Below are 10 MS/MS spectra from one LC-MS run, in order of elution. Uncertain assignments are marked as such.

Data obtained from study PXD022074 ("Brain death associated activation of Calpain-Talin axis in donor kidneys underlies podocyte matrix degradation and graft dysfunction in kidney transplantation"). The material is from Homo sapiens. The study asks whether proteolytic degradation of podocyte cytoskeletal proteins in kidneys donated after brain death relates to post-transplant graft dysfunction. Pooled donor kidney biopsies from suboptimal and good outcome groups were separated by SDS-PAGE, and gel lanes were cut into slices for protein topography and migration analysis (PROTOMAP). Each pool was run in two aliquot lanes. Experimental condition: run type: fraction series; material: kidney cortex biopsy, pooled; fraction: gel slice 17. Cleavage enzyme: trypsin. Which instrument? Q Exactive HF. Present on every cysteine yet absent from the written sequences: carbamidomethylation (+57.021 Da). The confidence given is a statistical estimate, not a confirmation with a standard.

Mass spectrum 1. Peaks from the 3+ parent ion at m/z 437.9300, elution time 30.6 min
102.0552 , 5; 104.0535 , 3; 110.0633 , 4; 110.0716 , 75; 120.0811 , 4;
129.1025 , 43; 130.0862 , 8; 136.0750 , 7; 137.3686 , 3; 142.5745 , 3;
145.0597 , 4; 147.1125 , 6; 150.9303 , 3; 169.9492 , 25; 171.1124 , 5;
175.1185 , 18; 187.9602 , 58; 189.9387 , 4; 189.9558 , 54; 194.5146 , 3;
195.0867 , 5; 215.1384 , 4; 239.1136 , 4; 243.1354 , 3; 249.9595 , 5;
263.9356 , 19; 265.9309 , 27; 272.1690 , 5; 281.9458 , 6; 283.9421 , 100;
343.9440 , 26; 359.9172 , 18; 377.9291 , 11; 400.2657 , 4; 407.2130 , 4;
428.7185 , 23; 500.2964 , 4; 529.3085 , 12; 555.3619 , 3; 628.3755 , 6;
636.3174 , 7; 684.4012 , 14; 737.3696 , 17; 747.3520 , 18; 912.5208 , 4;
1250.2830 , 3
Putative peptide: IRVSVEVEKPR
Reliability: highly likely, 90%
Assigned peaks: 102.0552 [Imm-E]; 175.1185 [y1]; 272.1690 [y2]; 400.2657 [y3]; 529.3085 [y4]; 555.3619 [b5]; 628.3755 [y5]; 684.4012 [b6]; 912.5208 [b8]

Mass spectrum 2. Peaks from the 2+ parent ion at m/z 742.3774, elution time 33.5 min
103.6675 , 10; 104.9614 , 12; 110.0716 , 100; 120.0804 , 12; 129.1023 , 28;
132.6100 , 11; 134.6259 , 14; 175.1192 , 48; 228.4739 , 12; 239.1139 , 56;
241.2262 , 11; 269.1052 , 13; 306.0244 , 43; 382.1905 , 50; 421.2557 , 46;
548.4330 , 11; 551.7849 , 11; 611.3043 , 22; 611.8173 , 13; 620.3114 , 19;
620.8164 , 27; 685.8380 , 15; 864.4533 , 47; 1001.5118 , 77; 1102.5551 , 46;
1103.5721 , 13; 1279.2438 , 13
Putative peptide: LMHTHQTVDFVR
Reliability: almost certain, 99%
Assigned peaks: 110.0716 [Imm-H]; 120.0804 [Imm-F]; 175.1192 [y1]; 239.1139 [int. HT]; 269.1052 [int. MH]; 382.1905 [b3]; 421.2557 [y3]; 551.7849 [y9^2]; 611.3043 [y10-18^2]; 620.3114 [y10^2]; 620.8164 [y10^2 13C]; 685.8380 [y11^2]; 864.4533 [y7]; 1001.5118 [y8]; 1102.5551 [y9]

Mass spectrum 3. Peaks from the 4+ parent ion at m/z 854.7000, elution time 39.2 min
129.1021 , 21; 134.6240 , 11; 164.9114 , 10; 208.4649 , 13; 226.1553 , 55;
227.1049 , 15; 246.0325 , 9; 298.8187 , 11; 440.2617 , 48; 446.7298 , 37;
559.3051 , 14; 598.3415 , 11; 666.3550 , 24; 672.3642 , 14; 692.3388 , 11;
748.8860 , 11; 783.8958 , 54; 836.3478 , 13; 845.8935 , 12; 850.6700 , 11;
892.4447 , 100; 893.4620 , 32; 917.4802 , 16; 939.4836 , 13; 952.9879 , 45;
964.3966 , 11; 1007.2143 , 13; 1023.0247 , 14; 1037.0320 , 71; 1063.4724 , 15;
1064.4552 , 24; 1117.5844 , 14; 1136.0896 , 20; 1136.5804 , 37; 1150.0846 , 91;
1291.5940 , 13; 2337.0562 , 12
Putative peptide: LRREEAEESGPQLAPLGAPAPEPKPEPEPPAR
Reliability: highly likely, 90%
Assigned peaks: 226.1553 [int. PK]; 440.2617 [y4]; 446.7298 [y8^2]; 559.3051 [y10^2]; 666.3550 [y6]; 672.3642 [y12^2]; 783.8958 [b14^2]; 892.4447 [y8]; 917.4802 [b17^2]; 952.9879 [b18^2]; 1037.0320 [b20^2]; 1117.5844 [y10]; 1150.0846 [b22^2]

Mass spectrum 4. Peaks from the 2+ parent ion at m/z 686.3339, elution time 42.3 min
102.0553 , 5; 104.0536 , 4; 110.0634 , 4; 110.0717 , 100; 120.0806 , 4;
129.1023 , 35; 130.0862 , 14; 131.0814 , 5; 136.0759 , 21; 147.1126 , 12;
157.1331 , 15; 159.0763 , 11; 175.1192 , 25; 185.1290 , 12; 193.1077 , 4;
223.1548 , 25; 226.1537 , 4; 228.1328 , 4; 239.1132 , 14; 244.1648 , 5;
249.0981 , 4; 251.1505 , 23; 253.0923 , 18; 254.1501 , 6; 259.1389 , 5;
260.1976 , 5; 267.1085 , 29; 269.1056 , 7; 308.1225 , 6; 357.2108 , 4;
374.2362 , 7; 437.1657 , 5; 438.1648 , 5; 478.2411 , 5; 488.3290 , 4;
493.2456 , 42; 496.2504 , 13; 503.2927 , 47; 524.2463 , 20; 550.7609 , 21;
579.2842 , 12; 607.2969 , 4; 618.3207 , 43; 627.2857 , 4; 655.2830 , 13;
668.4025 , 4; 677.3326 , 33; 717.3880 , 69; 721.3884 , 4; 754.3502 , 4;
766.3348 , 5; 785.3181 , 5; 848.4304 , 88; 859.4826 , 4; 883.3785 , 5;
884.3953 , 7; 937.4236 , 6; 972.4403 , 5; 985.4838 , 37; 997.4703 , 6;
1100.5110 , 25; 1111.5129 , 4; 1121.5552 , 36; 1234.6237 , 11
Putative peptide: GTLDHMVDQVTR
Reliability: highly likely, 90%
Assigned peaks: 104.0536 [Imm-M]; 110.0717 [Imm-H]; 131.0814 [a2]; 159.0763 [b2]; 175.1192 [y1]; 228.1328 [int. QV]; 244.1648 [a3]; 253.0923 [int. DH]; 254.1501 [b3-18]; 259.1389 [y2-17]; 269.1056 [int. HM]; 493.2456 [y8^2]; 496.2504 [a5]; 503.2927 [y4]; 524.2463 [b5]; 550.7609 [y9^2]; 607.2969 [y10^2]; 618.3207 [y5]; 655.2830 [b6]; 677.3326 [p-18^2]; 717.3880 [y6]; 754.3502 [b7]; 848.4304 [y7]; 985.4838 [y8]; 1100.5110 [y9]

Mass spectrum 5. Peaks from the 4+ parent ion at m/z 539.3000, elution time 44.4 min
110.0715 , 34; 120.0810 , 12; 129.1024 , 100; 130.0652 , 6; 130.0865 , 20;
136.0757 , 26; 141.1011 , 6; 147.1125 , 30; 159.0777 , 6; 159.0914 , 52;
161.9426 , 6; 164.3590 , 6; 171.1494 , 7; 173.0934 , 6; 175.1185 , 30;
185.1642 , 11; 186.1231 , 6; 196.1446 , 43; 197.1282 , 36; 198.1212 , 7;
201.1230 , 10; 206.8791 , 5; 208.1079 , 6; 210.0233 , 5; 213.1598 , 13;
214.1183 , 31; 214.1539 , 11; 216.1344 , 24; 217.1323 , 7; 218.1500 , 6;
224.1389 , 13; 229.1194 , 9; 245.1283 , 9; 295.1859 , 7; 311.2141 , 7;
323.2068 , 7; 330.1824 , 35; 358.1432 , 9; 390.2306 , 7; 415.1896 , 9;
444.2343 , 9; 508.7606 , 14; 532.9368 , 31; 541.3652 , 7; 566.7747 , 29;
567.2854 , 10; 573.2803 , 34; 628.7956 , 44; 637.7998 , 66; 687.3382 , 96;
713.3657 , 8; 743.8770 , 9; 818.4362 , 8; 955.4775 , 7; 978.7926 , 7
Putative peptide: not identified

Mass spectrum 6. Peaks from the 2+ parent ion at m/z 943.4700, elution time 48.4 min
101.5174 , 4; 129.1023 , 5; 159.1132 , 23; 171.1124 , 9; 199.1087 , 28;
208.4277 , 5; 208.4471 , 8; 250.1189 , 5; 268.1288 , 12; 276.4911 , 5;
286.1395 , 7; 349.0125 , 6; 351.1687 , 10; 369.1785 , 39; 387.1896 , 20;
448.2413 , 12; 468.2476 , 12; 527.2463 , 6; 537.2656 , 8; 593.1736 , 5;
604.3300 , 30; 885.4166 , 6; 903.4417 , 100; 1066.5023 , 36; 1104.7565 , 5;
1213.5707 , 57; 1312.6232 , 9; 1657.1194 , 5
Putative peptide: none found

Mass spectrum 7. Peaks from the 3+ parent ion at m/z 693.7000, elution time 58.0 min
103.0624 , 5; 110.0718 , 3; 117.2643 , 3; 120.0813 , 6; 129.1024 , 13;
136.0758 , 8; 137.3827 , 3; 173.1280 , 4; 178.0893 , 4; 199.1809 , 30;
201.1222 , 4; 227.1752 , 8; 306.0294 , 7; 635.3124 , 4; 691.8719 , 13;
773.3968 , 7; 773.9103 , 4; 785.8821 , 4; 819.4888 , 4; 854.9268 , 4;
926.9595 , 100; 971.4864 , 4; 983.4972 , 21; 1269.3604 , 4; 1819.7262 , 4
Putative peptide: ILGSYYGFRGEALPPWPR
Reliability: highly likely, 90%
Assigned peaks: 120.0813 [Imm-F]; 136.0758 [Imm-Y]; 199.1809 [a2]; 227.1752 [b2]; 691.8719 [y12^2]; 773.3968 [y13^2]; 854.9268 [y14^2]; 926.9595 [y16^2]; 983.4972 [y17^2]

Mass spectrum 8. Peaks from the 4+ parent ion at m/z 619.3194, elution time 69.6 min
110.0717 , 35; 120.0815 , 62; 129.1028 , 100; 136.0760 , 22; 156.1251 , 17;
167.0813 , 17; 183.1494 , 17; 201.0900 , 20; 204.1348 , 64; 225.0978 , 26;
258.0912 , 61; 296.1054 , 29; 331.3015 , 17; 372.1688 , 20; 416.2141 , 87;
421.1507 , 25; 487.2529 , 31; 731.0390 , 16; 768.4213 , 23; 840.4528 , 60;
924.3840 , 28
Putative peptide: LPCYFENLLSHFLPQKAPDGK
Reliability: highly likely, 90%
Assigned peaks: 110.0717 [Imm-H]; 120.0815 [Imm-F]; 129.1028 [y1-18]; 136.0760 [Imm-Y]; 183.1494 [a2]; 204.1348 [y2]; 225.0978 [int. SH]; 258.0912 [int. PC]; 372.1688 [int. SHF]; 416.2141 [y4]; 421.1507 [int. PCY]; 487.2529 [y5]; 840.4528 [y8]; 924.3840 [b7]

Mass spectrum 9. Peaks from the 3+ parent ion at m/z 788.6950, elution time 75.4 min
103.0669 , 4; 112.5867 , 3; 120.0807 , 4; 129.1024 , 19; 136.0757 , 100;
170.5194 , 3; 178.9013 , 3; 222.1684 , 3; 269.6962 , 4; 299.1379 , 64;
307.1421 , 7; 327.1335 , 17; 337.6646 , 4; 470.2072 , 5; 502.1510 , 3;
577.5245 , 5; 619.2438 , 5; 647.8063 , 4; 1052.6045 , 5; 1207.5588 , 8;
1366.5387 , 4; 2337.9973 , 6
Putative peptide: YYVGDTMDVLFEKWFYCK
Reliability: about even, 60%
Other contenders: something else (about even, 40%)
Assigned peaks: 120.0807 [Imm-F]; 129.1024 [y1-18]; 136.0757 [Imm-Y]; 299.1379 [a2]; 307.1421 [y2]; 327.1335 [b2]; 470.2072 [y3]; 1207.5588 [y8]

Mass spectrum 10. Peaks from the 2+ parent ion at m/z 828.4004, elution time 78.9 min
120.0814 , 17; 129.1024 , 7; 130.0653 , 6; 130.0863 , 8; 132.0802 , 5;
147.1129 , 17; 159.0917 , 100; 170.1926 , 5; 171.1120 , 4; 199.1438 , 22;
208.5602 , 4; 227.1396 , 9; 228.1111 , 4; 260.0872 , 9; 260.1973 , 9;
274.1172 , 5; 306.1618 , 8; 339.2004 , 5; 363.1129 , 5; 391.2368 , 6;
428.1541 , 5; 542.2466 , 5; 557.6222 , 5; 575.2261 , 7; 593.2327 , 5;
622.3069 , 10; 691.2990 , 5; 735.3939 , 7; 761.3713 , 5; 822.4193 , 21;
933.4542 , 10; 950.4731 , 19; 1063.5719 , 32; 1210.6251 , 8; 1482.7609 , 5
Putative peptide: DGSWFIQSLCAMLK
Reliability: almost certain, 99%
Assigned peaks: 120.0814 [Imm-F]; 129.1024 [y1-18]; 130.0863 [y1-17]; 147.1129 [y1]; 159.0917 [Imm-W]; 260.0872 [b3]; 260.1973 [y2]; 274.1172 [int. SW]; 363.1129 [int. CAM]; 391.2368 [y3]; 428.1541 [b4-18]; 575.2261 [b5-18]; 593.2327 [b5]; 622.3069 [y5]; 735.3939 [y6]; 822.4193 [y7]; 933.4542 [y8-17]; 950.4731 [y8]; 1063.5719 [y9]; 1210.6251 [y10]